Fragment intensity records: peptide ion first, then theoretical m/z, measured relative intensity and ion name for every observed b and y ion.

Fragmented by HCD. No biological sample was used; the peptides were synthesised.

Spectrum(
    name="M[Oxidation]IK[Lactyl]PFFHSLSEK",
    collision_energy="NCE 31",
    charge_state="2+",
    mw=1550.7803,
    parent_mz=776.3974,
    msms=[(147.113, 46, "y1"), (261.127, 18, "b2"), (276.155, 3, "y2"), (363.187, 15, "y3"), (424.219, 1, "y7(2+)"), (461.243, 88, "b3"), (476.271, 5, "y4"), (495.249, 7, "b7(2+)"), (546.280, 12, "y9(2+)"), (563.304, 27, "y5"), (646.338, 17, "y10(2+)"), (700.362, 13, "y6"), (847.431, 13, "y7"), (852.432, 3, "b6"), (989.491, 3, "b7"), (994.499, 4, "y8"), (1091.552, 100, "y9"), (1189.607, 2, "b9"), (1276.639, 2, "b10"), (1291.668, 13, "y10"), (1404.752, 1, "y11")]
)

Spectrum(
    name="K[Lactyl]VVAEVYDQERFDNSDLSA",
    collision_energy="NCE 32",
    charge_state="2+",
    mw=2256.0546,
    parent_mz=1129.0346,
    msms=[(177.087, 8, "y2"), (290.171, 6, "y3"), (300.192, 99, "b2"), (399.260, 100, "b3"), (405.198, 2, "y4"), (470.297, 16, "b4"), (492.230, 2, "y5"), (599.340, 50, "b5"), (698.408, 9, "b6"), (721.300, 3, "y7"), (826.402, 2, "b13(2+)"), (861.472, 3, "b7"), (883.423, 2, "b14(2+)"), (929.908, 5, "y16(2+)"), (976.499, 2, "b8"), (984.453, 13, "b16(2+)"), (1024.469, 9, "y9"), (1040.995, 1, "b17(2+)"), (1084.511, 1, "b18(2+)"), (1104.557, 1, "b9"), (1153.512, 12, "y10"), (1233.600, 5, "b10"), (1281.571, 12, "y11"), (1389.701, 5, "b11"), (1396.598, 13, "y12"), (1536.769, 2, "b12"), (1559.661, 19, "y13"), (1651.796, 3, "b13"), (1658.729, 18, "y14"), (1765.839, 1, "b14"), (1787.772, 3, "y15"), (1858.809, 17, "y16"), (1957.877, 4, "y17")]
)

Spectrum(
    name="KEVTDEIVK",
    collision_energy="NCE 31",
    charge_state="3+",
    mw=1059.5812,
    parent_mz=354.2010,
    msms=[(147.113, 100, "y1"), (229.634, 2, "b4(2+)"), (246.181, 81, "y2"), (258.145, 23, "b2"), (287.148, 4, "b5(2+)"), (351.669, 5, "b6(2+)"), (357.213, 46, "b3"), (359.265, 43, "y3"), (458.261, 19, "b4"), (488.308, 38, "y4"), (573.288, 58, "b5"), (603.335, 30, "y5"), (702.330, 41, "b6"), (704.383, 4, "y6"), (815.415, 3, "b7")]
)

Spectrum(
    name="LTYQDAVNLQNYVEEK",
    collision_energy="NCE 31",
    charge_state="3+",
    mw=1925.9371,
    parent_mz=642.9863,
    msms=[(147.113, 100, "y1"), (215.139, 46, "b2"), (276.155, 49, "y2"), (391.190, 7, "y6(2+)"), (405.198, 45, "y3"), (455.219, 35, "y7(2+)"), (504.266, 27, "y4"), (506.261, 67, "b4"), (511.761, 2, "y8(2+)"), (618.317, 4, "y10(2+)"), (621.288, 42, "b5"), (667.330, 66, "y5"), (692.325, 31, "b6"), (781.373, 58, "y6"), (791.393, 13, "b7"), (905.436, 19, "b8"), (907.434, 2, "y15(2+)"), (909.431, 34, "y7"), (1022.515, 47, "y8"), (1136.558, 20, "y9"), (1146.579, 2, "b10"), (1235.627, 2, "y10"), (1423.685, 2, "b12")]
)

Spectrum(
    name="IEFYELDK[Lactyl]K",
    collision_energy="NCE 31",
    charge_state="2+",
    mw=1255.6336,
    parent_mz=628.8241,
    msms=[(147.113, 14, "y1"), (243.134, 100, "b2"), (347.229, 68, "y2"), (390.202, 13, "b3"), (434.227, 7, "y6(2+)"), (462.256, 24, "y3"), (553.266, 2, "b4"), (572.282, 2, "y8(2+)"), (575.340, 34, "y4"), (682.308, 1, "b5"), (704.383, 35, "y5"), (867.446, 40, "y6"), (1014.514, 51, "y7"), (1143.557, 15, "y8")]
)

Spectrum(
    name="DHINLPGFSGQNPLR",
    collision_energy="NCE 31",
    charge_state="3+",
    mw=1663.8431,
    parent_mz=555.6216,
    msms=[(127.050, 2, "b2(2+)"), (175.119, 41, "y1"), (193.132, 6, "y3(2+)"), (240.614, 1, "b4(2+)"), (253.093, 31, "b2"), (288.203, 13, "y2"), (297.156, 15, "b5(2+)"), (342.693, 1, "y6(2+)"), (345.682, 4, "b6(2+)"), (366.177, 31, "b3"), (385.256, 45, "y3"), (386.209, 3, "y7(2+)"), (447.727, 1, "b8(2+)"), (459.743, 1, "y8(2+)"), (480.220, 49, "b4"), (499.299, 41, "y4"), (519.754, 1, "b10(2+)"), (536.780, 9, "y10(2+)"), (593.304, 100, "b5"), (627.357, 19, "y5"), (684.379, 53, "y6"), (690.357, 2, "b6"), (747.378, 33, "b7"), (771.411, 75, "y7"), (894.447, 13, "b8"), (918.479, 12, "y8"), (975.501, 22, "y9"), (1072.553, 5, "y10"), (1166.559, 1, "b11")]
)

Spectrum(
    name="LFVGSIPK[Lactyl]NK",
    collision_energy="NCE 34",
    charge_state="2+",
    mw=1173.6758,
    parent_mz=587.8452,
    msms=[(147.113, 14, "y1"), (261.156, 45, "y2"), (261.160, 45, "b2"), (417.250, 2, "b4"), (461.272, 5, "y3"), (504.282, 3, "b5"), (558.325, 100, "y4"), (617.366, 3, "b6"), (671.409, 6, "y5"), (758.441, 8, "y6"), (815.462, 42, "y7"), (914.531, 35, "y8"), (914.535, 35, "b8"), (1061.599, 4, "y9")]
)